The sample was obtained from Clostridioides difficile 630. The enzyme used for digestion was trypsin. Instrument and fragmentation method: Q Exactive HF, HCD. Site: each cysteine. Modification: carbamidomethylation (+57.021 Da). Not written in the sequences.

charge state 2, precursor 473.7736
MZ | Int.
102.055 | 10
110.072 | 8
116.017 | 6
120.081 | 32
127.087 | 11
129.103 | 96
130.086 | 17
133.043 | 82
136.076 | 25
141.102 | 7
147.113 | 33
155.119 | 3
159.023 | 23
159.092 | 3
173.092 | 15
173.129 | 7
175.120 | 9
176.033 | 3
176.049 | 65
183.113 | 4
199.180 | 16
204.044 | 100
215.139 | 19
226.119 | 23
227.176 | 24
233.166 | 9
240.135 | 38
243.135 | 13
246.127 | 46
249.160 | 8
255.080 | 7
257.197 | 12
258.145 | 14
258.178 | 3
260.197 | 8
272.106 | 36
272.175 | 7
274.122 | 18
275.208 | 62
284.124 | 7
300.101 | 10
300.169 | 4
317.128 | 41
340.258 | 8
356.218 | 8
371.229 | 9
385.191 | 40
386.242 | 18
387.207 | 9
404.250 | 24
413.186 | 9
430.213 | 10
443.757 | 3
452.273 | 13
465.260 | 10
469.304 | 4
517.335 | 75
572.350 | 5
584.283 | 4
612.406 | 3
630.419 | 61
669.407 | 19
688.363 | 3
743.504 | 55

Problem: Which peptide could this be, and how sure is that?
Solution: (carb)-CLILEKK (confidence 0.90)

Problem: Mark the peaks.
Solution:
b1 204.044
y1-H2O 129.103
Imm-C(cam) 133.043
y4 517.335
a1 176.049
y2 275.208
y5 630.419
y6 743.504
b2 317.128
int EK-H2O 240.135
y1 147.113
y3 404.250
int LI 227.176
int LE-CO 215.139
y3-H2O 386.242
y1-NH3 130.086
int LI-CO 199.180
int EK 258.145
int LE 243.135
y2-H2O 257.197
b3 430.213
Imm-E 102.055
parent-NH3^2 465.260
int LEK 371.229
int ILE 356.218
int LIL 340.258
int LILE 469.304
y2-NH3 258.178
y5-H2O 612.406

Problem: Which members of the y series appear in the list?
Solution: y1, y2, y3, y4, y5 and y6.

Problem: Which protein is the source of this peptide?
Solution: Spore coat protein (sipL, Q181G7), residues 505 to 511.